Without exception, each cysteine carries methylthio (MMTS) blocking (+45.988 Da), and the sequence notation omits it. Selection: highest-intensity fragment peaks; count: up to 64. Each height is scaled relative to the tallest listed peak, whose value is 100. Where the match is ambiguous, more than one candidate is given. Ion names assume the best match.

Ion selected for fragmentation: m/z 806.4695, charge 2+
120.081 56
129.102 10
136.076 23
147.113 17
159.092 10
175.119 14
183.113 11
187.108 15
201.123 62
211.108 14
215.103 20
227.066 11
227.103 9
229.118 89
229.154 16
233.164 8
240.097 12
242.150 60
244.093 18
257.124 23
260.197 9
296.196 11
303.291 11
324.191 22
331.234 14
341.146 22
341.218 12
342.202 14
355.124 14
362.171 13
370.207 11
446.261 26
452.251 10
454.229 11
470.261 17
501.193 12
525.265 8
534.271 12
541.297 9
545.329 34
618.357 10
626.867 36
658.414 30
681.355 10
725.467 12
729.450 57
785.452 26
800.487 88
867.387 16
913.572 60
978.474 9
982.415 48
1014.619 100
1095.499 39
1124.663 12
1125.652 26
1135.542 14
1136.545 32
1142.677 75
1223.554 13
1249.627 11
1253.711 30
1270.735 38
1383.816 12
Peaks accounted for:
147.113 y1+ +K
260.197 y2+ +I
331.234 y3+ +A
446.261 y4+ +D
545.329 y5+ +V
658.414 y6+ +I
729.450 y7+ +A
800.487 y8+ +A
913.572 y9+ +L
1014.619 y10+ +T
1142.677 y11+ +Q
1270.735 y12+ +Q
1383.816 y13+ +I
229.118 b2+ +EV
342.202 b3+ +I
470.261 b4+ +Q
129.102 y1-H2O+
1124.663 y11-H2O+
1125.652 y11-NH3+
1253.711 y12-NH3+
626.867 y12-H2O++
211.108 b2-H2O+
324.191 b3-H2O+
452.251 b4-H2O+
681.355 b6-H2O+
201.123 a2+
187.108 internal VD-CO
215.103 internal VD
242.150 internal IQ
257.124 internal QQ
341.218 internal VIQ
370.207 internal IQQ
Candidates:
#1 EVIQQTLAAIVDAIK (firm)
Modifications: none | Error: +0.1 ppm | Backbone bonds with an ion: 13 of 14 | Taxon: Mus musculus | Observed mass: 1610.924 Da

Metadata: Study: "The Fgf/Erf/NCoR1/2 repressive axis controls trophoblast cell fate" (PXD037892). Organism: Mus musculus. Sample details: strain: TSGFP trophoblast stem cell line; material: trophoblast stem cells; genotype: Tbl1x-3xFlag overexpression; treatment: PD0325901; dose: 3 µM; extract: anti-FLAG co-immunoprecipitation of nuclear extract, on-bead digest; method: Q Exactive HF. Proteins were subjected to digestion with trypsin. Fragmentation by HCD.